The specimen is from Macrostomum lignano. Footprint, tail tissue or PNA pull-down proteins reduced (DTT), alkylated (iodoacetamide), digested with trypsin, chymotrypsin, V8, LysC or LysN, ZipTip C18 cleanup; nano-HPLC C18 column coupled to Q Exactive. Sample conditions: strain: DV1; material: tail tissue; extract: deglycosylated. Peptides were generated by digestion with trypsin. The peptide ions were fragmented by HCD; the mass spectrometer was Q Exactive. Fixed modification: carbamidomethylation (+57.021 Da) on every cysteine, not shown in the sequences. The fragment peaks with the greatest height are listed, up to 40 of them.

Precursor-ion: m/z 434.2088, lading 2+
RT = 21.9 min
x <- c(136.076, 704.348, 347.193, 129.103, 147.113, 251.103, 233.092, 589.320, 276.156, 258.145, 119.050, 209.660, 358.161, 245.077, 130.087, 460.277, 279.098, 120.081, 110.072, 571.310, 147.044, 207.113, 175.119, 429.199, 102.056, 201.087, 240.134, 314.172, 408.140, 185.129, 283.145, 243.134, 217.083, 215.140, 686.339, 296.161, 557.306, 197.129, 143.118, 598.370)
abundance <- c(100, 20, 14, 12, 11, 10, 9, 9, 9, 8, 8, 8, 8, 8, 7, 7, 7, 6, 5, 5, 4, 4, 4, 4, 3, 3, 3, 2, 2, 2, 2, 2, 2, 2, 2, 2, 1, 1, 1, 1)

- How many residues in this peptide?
  Peptide length = 7 residues.

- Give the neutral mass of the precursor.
  Evaluating 2 × (m/z − 1.00728) gives 866.403 Da.

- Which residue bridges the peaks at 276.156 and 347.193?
  The match is alanine (A): gap 71.037, residue mass 71.037.

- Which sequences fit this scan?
  YDELAEK, firm

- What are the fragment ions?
  136.076 = imm. Y, 704.348 = y6, 347.193 = y3, 129.103 = y1-H2O, 147.113 = y1, 251.103 = a2, 589.320 = y5, 276.156 = y2, 258.145 = y2-H2O, 358.161 = DEL internal, 245.077 = DE internal, 130.087 = y1-NH3, 460.277 = y4, 279.098 = b2, 571.310 = y5-H2O, 429.199 = DELA internal, 102.056 = imm. E, 201.087 = AE internal, 314.172 = ELA internal, 408.140 = b3, 185.129 = LA internal, 243.134 = EL internal, 217.083 = DE-CO internal, 215.140 = EL-CO internal, 686.339 = y6-H2O, 296.161 = ELA-H2O internal